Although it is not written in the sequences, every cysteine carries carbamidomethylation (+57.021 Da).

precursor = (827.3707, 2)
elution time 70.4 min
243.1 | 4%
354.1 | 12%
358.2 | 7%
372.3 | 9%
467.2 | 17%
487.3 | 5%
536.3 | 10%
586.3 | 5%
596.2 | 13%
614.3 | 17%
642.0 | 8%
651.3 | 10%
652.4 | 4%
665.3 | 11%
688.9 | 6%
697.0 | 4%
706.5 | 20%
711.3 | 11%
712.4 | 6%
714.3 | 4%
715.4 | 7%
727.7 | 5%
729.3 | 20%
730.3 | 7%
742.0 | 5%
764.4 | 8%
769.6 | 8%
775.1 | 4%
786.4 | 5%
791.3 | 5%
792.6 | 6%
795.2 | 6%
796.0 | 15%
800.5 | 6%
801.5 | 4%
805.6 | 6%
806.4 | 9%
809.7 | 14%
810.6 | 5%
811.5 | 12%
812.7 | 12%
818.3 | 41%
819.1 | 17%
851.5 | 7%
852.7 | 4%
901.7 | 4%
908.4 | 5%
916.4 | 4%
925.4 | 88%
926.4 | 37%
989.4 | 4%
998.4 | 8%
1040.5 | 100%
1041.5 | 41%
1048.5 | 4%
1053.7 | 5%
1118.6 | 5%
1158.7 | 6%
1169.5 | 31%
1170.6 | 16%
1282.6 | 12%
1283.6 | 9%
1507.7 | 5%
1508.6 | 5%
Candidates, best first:
#1 EIELEDPYENM[+15.9949]GAK - 0.99
Modifications: oxidation on M11; Calculated monoisotopic mass: 1652.7240 Da; Intensity explained: 69%; Backbone bonds with an ion: 7 of 13; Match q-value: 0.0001; Source protein: Chaperonin GroEL (groEL, A6QIM7); Location: 58-71; Observed mass: 1652.727 Da
Fragment annotation:
  536.3 y5
  665.3 y6
  925.4 y8
  1040.5 y9
  1169.5 y10
  1282.6 y11
  642.0 y11^2
  706.5 y12^2
  243.1 b2
  372.3 b3
  614.3 b5
  729.3 b6
  989.4 b8
  1118.6 b9
  908.4 y8-17
  354.1 b3-18
  467.2 b4-18
  596.2 b5-18
  711.3 b6-18
  586.3 a5
  818.3 precursor-18^2
  712.4 b6-18 isotope
  730.3 b6 isotope
  926.4 y8 isotope
  1041.5 y9 isotope
  1170.6 y10 isotope
  1283.6 y11 isotope

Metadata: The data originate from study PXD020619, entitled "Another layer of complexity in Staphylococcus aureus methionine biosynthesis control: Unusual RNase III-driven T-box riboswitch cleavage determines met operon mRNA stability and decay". Sample from Staphylococcus aureus subsp. aureus str. Newman. Sample details: strain: Newman; material: cells; medium: chemically defined medium without methionine; treatment: methionine addition after methionine deprivation; dose: 10 mM methionine; time: 240 min after methionine addition; method: Orbitrap Elite, label-free. The peptides come from proteins digested with trypsin. Fragmentation | CID. Fragment m/z values are accurate only to about 0.5.